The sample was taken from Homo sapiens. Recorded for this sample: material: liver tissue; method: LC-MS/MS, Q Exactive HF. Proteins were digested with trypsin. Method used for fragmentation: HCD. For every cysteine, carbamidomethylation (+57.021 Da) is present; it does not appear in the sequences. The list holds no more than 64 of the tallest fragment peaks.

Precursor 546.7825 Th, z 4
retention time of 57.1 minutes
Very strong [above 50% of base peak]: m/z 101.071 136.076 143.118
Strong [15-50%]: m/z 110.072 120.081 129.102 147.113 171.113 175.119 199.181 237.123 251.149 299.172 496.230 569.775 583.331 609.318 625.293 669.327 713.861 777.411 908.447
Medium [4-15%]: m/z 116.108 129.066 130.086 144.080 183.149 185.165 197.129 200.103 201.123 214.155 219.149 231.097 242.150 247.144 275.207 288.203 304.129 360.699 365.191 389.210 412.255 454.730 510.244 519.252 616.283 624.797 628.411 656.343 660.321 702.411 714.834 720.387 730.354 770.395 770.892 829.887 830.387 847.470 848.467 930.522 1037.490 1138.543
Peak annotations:
101.071	Q immonium
110.072	H immonium
136.076	Y immonium
143.118	a2
171.113	b2
175.119	y1
200.103	int. AQ
214.155	int. LQ-CO
231.097	int. TE
242.150	int. LQ
251.149	int. HL
288.203	y2
299.172	b3
360.699	y6²⁺
389.210	y7²⁺
412.255	b4
454.730	y8²⁺
510.244	y9-H2O²⁺
519.252	y9²⁺
569.775	y10²⁺
583.331	y5
624.797	y11-H2O²⁺
625.293	y11-NH3²⁺
660.321	y12-H2O²⁺
669.327	y12²⁺
720.387	y6
777.411	y7
829.887	y15²⁺
830.387	y15²⁺ isotope
908.447	y8
1037.490	y9
1138.543	y10
Possible sequences:
#1 GLQIIGTYAQTEMGHGTHLR as its M+1 isotope - highly likely, 90%
PTMs: none; Chemical formula: C94H151N29O29S; Monoisotopic mass: 2182.0953 Da; Share of listed intensity explained: 64%; Bonds covered: 13 of 19; From protein: Peroxisomal acyl-coenzyme A oxidase 1 (ACOX1, Q15067); Protein's organism: Homo sapiens; Precursor neutral mass: 2183.101 Da (M+1 peak)